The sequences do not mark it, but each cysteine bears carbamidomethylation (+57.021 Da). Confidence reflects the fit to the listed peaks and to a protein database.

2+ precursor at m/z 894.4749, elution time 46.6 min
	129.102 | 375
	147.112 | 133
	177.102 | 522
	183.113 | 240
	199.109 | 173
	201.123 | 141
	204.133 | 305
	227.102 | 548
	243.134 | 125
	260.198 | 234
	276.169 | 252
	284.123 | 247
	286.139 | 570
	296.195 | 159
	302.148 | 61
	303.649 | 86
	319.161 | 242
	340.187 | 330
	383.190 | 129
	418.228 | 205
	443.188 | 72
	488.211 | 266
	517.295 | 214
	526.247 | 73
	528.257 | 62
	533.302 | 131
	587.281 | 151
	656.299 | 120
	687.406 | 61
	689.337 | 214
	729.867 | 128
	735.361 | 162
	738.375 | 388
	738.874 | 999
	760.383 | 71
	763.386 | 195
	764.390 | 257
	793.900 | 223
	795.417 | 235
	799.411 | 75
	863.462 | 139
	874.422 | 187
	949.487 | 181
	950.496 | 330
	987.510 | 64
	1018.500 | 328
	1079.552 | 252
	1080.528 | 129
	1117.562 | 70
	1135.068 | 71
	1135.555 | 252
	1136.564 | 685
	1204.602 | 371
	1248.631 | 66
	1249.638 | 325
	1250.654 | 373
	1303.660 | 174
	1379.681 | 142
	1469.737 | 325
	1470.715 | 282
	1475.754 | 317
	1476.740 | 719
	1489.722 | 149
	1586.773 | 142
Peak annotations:
mz,ion
276.169,y2
533.302,y5
763.386,y7
949.487,y9
1135.555,y11
1248.631,y12
689.337,y13++
201.123,b2
1117.562,y11-H2O
183.113,b2-H2O
296.195,b3-H2O
Best hit: VTLPELGESVTEGTVTR
ID confidence: 90%
Close rivals: none close
Mods: none
Chemical formula: C76H130N20O29
Monoisotopic mass: 1786.9313 Da
Error: +2.2 ppm
Share of listed intensity explained: 12%
Protein: Dihydrolipoamide acetyltransferase component of pyruvate dehydrogenase complex (RAM_11045, A0A9R0NU52)
Species: Amycolatopsis mediterranei
Neutral mass: 1786.935 Da
Specificity: one end was not made by the enzyme
Stretches of unproven order: V1-T2, L3-P4, G7-E8, S9-V10, T11-E12, G13-V15, T16-R17

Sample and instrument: Sample origin: Amycolatopsis mediterranei S699. Sample conditions: material: cells. The proteins were cleaved with trypsin. The data come from Q Exactive.